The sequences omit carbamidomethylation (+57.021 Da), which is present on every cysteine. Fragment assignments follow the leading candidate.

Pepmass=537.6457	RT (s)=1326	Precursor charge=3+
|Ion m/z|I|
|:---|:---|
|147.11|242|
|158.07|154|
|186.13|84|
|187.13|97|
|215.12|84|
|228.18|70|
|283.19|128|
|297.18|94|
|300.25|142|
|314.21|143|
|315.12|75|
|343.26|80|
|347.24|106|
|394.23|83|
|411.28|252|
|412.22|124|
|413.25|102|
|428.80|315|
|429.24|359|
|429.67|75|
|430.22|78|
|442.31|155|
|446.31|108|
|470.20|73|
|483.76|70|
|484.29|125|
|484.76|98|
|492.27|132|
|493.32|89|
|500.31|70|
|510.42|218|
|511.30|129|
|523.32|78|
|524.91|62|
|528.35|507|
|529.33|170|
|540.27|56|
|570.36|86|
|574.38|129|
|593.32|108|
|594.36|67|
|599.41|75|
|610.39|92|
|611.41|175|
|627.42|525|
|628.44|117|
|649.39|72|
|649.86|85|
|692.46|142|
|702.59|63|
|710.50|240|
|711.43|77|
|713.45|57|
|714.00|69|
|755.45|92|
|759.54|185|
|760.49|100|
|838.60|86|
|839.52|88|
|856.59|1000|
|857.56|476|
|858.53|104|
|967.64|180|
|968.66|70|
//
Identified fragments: y(1) +K 147.11, y(3) +TV 347.24, y(4) +V 446.31, y(5) +K 574.38, y(6) +Q 702.59, y(7) +G 759.54, y(8) +P 856.59, y(8)^2 428.80, y(12)^2 649.86, y(13)^2 +K 713.45, b(2) +NA 186.13, b(3) +K 314.21, b(4) +D 429.24, b(4)^2 215.12, b(5) +V 528.35, b(6) +V 627.42, b(7) +Q 755.45, y(2)-H2O 228.18, y(8)-NH3 839.52, b(3)-NH3 297.18, b(4)-H2O 411.28, b(6)-NH3 610.39, a(5) 500.31, a(6) 599.41, a(2) or b(3)^2 158.07, b(5) iso1 529.33, b(6) iso1 628.44, y(7) iso1 760.49, y(8) iso1 857.56
Candidate: NAKDVVQPGQKVTVK
Match confidence: near certain
PTMs: none
Mass error: +0.1 ppm
Share of listed intensity explained: 61%
Backbone bonds with an ion: 12 of 14
Precursor neutral mass: 1609.915 Da

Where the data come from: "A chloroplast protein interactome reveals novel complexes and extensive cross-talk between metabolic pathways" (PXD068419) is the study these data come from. Source species: Chlamydomonas reinhardtii. Conditions of this sample: material: cells; genotype: expressing Venus-3xFLAG-tagged chloroplast protein; treatment: anti-FLAG affinity purification; medium: TP medium, air bubbling, 150 umol photons m-2 s-1 light; extract: FLAG pull-down eluate, in-gel tryptic digest. The proteins were cleaved with trypsin. Recorded on Orbitrap Fusion Lumos. The fragment scans are low resolution (about ±0.5 m/z).